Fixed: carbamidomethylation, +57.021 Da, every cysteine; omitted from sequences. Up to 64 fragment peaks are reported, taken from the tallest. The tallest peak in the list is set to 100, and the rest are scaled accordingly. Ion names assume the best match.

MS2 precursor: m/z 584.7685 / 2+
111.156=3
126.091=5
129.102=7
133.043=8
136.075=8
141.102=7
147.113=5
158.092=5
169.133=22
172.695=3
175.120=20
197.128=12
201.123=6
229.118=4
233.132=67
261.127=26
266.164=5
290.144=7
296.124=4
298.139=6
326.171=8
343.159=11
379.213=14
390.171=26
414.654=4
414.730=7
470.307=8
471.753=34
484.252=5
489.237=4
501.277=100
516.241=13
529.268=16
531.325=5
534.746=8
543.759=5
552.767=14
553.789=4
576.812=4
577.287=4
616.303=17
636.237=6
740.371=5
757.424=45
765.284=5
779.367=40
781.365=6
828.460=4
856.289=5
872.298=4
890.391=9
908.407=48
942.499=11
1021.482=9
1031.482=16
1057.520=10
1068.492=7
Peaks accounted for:
y1 +R	175.120
y4 +PTQ	501.277
y5 +D	616.303
y6 +Y	779.367
y7 +E	908.407
y8 +L	1021.482
b2 +M(+15.99)L	261.127
b3 +E	390.171
y1-NH3	158.092
y4-NH3	484.252
y7-H2O	890.391
b2-CH4SO	197.128
b3-CH4SO	326.171
b4-CH4SO	489.237
a2	233.132
precursor-CH4SO^2+	552.767
Y immonium	136.075
Assignment: M(+15.99)LEYDPTQR - 99%
Mass error: -0.5 ppm
Intensity explained: 54%
Backbone bonds with an ion: 6 of 8
Measured neutral mass: 1167.522 Da

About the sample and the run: Species of origin: Homo sapiens. The study asks how the deubiquitinase JOSD2 promotes non-small cell lung cancer growth, and it identifies LKB1 as a substrate whose kinase activity JOSD2 suppresses. Sample conditions: material: cell lysate affinity pull-down. The digesting enzyme was trypsin. Instrument and fragmentation method: Q Exactive Plus, HCD.